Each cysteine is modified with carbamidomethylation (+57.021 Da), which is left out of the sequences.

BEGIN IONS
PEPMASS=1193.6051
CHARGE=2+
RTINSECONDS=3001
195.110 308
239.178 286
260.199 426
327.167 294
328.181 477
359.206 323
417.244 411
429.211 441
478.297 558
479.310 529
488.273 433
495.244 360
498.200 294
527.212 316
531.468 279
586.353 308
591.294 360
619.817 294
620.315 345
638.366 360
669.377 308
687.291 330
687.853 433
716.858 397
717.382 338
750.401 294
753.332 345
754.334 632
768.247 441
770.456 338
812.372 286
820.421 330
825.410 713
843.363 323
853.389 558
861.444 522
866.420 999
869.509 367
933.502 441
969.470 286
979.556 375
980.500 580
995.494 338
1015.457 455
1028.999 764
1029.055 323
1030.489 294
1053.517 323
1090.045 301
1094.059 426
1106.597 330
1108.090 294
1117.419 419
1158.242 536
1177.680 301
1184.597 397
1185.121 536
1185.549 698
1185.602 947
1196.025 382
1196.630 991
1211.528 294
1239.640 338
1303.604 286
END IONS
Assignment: EAMGHNLIILQEGTDQSAFALK
Match probability: 60%
Alternative assignments: none of these, probability 40%
Measured neutral mass: 2385.196 Da
Annotation: 260.199 y2 +LK, 478.297 y4 +FA, 980.500 y9, 753.332 b7, 866.420 b8 +I, 861.444 y8-H2O, 1184.597 precursor-H2O^2

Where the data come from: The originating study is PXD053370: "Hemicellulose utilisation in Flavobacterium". Sample source (organism): Flavobacterium sp. F52. The sample: strain: DSM2064 (UW101); material: whole cells; medium: minimal A medium with glucose. For digestion, trypsin was used. Instrument of acquisition: Orbitrap Fusion.